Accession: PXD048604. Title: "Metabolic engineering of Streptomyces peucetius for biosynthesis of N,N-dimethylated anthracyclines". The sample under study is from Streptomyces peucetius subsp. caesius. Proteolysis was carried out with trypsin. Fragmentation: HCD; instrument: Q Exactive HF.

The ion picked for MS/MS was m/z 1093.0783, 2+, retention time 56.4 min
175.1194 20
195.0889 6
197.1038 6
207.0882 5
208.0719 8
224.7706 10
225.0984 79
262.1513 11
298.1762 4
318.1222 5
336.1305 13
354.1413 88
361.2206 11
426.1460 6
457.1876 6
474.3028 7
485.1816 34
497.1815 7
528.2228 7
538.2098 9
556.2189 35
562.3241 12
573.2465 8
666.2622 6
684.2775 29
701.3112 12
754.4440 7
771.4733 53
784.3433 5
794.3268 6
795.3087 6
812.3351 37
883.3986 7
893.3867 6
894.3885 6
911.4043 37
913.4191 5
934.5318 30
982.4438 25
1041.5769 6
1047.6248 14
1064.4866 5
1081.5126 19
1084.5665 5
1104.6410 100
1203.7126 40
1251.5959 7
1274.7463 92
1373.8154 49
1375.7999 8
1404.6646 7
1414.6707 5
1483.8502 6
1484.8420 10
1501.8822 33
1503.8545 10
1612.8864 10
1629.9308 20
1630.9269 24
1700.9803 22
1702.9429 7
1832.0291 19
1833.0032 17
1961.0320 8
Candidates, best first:
1. SHEMAQQVAVGLYPSLLVSR: very high
Elemental formula: C96H157N27O29S
Calculated mass: 2184.1361 Da
Precursor error: +2.7 ppm
Explained intensity: 86%
Bonds covered: 16 of 19
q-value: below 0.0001
Fragment matches: [(175.1194, "y1"), (197.1038, "a2"), (207.0882, "b2-H2O"), (225.0984, "b2"), (262.1513, "y2"), (298.1762, "int(PSL)"), (336.1305, "b3-H2O"), (354.1413, "b3"), (361.2206, "y3"), (457.1876, "a4"), (474.3028, "y4"), (485.1816, "b4"), (528.2228, "a5"), (538.2098, "b5-H2O"), (556.2189, "b5"), (666.2622, "b6-H2O"), (684.2775, "b6"), (754.4440, "y7-NH3"), (771.4733, "y7"), (784.3433, "a7"), (794.3268, "b7-H2O"), (795.3087, "b7-NH3"), (812.3351, "b7"), (893.3867, "b8-H2O"), (894.3885, "b8-NH3"), (911.4043, "b8"), (934.5318, "y8"), (982.4438, "b9"), (1047.6248, "y9"), (1064.4866, "b10-NH3"), (1081.5126, "b10"), (1084.5665, "prec-NH3^2"), (1104.6410, "y10"), (1203.7126, "y11"), (1274.7463, "y12"), (1373.8154, "y13"), (1414.6707, "b13"), (1483.8502, "y14-H2O"), (1484.8420, "y14-NH3"), (1501.8822, "y14"), (1629.9308, "y15"), (1630.9269, "y15+i"), (1700.9803, "y16"), (1832.0291, "y17")]